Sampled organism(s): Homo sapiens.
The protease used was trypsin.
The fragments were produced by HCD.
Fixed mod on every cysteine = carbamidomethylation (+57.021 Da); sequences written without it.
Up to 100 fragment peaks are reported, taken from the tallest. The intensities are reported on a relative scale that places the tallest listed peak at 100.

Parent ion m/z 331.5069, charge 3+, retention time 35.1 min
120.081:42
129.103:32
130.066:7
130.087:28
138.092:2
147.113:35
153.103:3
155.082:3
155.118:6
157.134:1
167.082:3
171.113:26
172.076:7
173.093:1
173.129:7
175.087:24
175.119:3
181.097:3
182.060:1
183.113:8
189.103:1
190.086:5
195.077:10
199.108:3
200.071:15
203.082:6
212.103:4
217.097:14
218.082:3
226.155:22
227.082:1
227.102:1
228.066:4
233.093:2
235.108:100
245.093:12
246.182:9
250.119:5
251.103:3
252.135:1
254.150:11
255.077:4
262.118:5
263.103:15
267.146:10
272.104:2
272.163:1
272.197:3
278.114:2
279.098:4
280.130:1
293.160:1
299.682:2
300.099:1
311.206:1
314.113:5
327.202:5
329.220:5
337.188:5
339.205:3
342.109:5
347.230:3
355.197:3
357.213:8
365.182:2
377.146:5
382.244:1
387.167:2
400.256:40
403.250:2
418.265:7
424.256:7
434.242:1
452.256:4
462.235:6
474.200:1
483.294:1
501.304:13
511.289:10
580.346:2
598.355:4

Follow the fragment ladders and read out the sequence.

The neutral mass calculated from the precursor m/z 331.5069 and charge 3+ is 991.499 Da.

In the y series, reading runs from the C-terminus and begins at water plus a proton (19.018):
y1 147.113: +128.095 = K
y2 246.182: +99.069 = V
y3 347.230: +101.048 = T
y4 418.265: +71.035 = A
Gap between the last y ion and the whole peptide (MH+): 574.24 = an unassigned stretch

For the b series, read from the N-terminus and start from a proton (1.007):
b2 263.103: +262.096 = a gap that fits D + F, or M + M (order open)
b3 377.146: +114.043 = N
b4 474.200: +97.054 = P

Between the cleavages of b 474.200 and y 418.265, by the precursor mass: 101.05 = T

The steps fix <262.096>NPTATVK, where a mass stands for residues that they leave open.

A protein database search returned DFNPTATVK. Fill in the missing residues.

262.096: DF, 262.095 by calculation
Calculated mass 991.497 Da; observed 991.499 Da.

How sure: 99%
Matched peaks: {"a(2)": 235.11, "immonium F": 120.08, "y(4)-H2O": 400.26, "y(1)": 147.11, "y(1)-H2O": 129.10, "y(1)-NH3": 130.09, "internal PT-CO": 171.11, "b(2)": 263.10, "y(5)-H2O": 501.30, "b(2)-H2O": 245.09, "internal ATV-H2O": 254.15, "y(2)": 246.18, "y(4)": 418.27, "internal FN": 262.12, "b(3)": 377.15, "y(3)-H2O": 329.22, "internal NP": 212.10, "y(6)-H2O": 598.36, "internal PT": 199.11, "y(3)": 347.23, "internal PT-H2O": 181.10, "internal TA-H2O": 155.08, "y(6)-H2O^2": 299.68, "internal TA": 173.09, "internal ATV": 272.16, "b(4)": 474.20}